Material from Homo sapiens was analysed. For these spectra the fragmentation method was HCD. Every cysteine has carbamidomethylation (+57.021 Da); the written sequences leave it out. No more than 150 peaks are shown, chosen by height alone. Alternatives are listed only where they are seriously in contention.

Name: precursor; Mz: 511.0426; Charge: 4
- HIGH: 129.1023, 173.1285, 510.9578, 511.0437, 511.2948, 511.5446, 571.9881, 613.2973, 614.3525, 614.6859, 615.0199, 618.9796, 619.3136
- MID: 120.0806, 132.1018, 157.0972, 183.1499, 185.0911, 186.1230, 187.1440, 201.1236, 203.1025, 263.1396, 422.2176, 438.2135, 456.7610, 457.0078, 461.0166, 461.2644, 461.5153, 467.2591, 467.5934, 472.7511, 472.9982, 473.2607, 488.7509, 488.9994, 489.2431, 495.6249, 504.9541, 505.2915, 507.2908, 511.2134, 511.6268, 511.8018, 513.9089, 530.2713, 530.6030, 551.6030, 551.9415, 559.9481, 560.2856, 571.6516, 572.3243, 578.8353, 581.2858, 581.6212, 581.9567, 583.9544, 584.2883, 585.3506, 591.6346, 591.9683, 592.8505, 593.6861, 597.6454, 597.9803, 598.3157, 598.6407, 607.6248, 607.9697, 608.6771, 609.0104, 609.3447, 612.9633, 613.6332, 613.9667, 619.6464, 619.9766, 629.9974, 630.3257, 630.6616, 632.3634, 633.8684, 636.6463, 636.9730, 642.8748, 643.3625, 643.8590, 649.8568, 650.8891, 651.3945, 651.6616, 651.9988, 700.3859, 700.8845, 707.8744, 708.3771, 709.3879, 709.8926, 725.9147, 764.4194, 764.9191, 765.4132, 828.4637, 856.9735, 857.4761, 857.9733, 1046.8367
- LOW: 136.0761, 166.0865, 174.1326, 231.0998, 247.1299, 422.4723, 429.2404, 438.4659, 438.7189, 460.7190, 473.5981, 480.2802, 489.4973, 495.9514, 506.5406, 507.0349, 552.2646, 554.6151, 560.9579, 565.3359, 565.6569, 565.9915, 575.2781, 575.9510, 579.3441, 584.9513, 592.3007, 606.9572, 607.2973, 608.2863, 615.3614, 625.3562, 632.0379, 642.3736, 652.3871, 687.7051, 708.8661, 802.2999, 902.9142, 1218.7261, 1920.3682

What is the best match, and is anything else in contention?
* SIKGKLEEQRPERVKPF 99%

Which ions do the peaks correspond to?
  166.0865 y1
  263.1396 y2
  578.8353 y9²⁺
  643.3625 y10²⁺
  429.2404 y10³⁺
  707.8744 y11²⁺
  764.4194 y12²⁺
  828.4637 y13²⁺
  856.9735 y14²⁺
  571.6516 y14³⁺
  614.3525 y15³⁺
  461.0166 y15⁴⁺
  201.1236 b2
  507.2908 b9²⁺
  633.8684 b11²⁺
  593.6861 b15³⁺
  625.3562 b11-NH3²⁺
  173.1285 a2
  506.5406 p-H2O⁴⁺
  511.0437 p⁴⁺
  120.0806 imm. F
  174.1326 a2 iso1
  461.2644 y15⁴⁺ iso1
  461.5153 y15⁴⁺ iso2
  511.2948 p⁴⁺ iso1
  511.5446 p⁴⁺ iso2
  571.9881 y14³⁺ iso1
  572.3243 y14³⁺ iso2
  614.6859 y15³⁺ iso1
  615.0199 y15³⁺ iso2
  643.8590 y10²⁺ iso1
  708.3771 y11²⁺ iso1
  764.9191 y12²⁺ iso1
  857.4761 y14²⁺ iso1
  857.9733 y14²⁺ iso2